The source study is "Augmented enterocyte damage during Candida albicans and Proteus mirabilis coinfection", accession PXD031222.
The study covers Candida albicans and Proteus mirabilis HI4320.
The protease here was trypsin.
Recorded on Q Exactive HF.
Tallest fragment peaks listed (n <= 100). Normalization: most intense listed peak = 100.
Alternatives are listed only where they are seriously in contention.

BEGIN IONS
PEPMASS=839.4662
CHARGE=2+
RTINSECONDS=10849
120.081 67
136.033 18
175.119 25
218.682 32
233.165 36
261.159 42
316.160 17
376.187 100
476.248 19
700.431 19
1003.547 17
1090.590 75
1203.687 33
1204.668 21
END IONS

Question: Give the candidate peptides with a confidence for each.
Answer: LFDVISATMEVLALR
P(correct): 99%

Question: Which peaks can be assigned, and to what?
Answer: {"120.081": "immonium F", "175.119": "y1", "233.165": "a2", "261.159": "b2", "376.187": "b3", "700.431": "y6", "1090.590": "y10"}